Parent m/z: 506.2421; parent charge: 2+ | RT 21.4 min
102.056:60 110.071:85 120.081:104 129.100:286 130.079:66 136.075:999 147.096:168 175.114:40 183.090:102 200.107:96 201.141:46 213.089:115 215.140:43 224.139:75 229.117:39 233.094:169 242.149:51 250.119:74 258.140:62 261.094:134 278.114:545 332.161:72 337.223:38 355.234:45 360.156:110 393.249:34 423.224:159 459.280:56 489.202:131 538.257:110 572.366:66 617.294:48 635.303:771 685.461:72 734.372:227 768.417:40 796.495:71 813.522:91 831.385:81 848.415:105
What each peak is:
423.224,y3 +FEK
635.303,y5 +PD
734.372,y6 +V
848.415,y7 +N
278.114,b2 +YN
617.294,y5-H2O
831.385,y7-NH3
360.156,b3-NH3
250.119,a2
213.089,int PD
489.202,int PDFE
102.056,Imm-E
120.081,Imm-F
136.075,Imm-Y
Sequence: YNVPDFEK
Reliability: 99%
Other contenders: none
Modified residues: none
Share of listed intensity explained: 62%
Backbone bonds with an ion: 4 of 7
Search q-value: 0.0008
Measured neutral mass: 1010.470 Da

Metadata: Proteins were digested with trypsin.